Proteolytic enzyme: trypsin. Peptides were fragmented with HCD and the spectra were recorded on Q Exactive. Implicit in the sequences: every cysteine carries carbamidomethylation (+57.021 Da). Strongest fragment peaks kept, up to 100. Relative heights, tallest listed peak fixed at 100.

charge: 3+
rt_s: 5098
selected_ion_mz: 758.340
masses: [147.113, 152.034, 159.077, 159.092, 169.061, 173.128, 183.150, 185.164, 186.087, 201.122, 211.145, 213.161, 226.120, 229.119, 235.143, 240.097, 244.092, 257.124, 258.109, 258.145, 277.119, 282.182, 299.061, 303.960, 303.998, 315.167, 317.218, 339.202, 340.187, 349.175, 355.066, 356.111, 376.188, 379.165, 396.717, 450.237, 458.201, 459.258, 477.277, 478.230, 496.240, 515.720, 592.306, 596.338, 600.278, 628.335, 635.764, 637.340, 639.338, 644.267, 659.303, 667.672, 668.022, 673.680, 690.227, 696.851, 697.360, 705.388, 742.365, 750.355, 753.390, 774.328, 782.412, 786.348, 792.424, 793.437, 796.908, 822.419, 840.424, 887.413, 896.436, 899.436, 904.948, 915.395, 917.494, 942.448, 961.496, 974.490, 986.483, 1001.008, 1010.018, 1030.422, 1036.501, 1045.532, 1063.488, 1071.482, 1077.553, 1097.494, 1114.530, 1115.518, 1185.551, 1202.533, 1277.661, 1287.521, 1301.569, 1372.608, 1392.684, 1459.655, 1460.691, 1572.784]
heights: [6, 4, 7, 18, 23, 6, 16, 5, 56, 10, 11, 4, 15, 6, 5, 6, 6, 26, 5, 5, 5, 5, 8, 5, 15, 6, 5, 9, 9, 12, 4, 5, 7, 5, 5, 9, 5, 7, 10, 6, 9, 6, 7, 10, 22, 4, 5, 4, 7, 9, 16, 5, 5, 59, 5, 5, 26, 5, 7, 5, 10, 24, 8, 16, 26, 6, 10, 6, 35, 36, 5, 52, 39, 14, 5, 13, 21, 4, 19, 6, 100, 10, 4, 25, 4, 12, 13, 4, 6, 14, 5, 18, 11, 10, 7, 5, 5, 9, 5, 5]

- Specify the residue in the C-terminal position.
  Lysine (K)

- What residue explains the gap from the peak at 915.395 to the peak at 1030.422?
  It works out to 115.027, which fits aspartate (D) (residue mass 115.027).

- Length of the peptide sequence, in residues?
  Residue count: 19.

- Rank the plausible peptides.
  GRAEGEWEDQEVLDYFSDK
Reliability: 99%

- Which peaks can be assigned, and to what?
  {"147.113": "y1+", "159.092": "immonium W", "240.097": "internal AEG-H2O", "258.109": "internal AEG", "349.175": "y3+", "458.201": "b8++", "478.230": "y4-H2O+", "496.240": "y4+", "515.720": "b9++", "600.278": "b6+", "644.267": "b11++", "659.303": "y5+", "774.328": "y6+", "786.348": "b7+", "887.413": "y7+", "915.395": "b8+", "986.483": "y8+", "1030.422": "b9+", "1115.518": "y9+", "1287.521": "b11+"}

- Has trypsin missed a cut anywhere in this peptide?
  Yes: after R2 (1 in all).

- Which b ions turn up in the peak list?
  b6, b7, b8, b9 and b11.

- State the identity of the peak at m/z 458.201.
  You are looking at b8++ at m/z 458.201, which corresponds to the first 8 residues (GRAEGEWE), charge 2+.

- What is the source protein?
  MGC139150 protein (MGC139150, A5D7B8), residues 369 to 387; number of other genes with the same peptide: 1.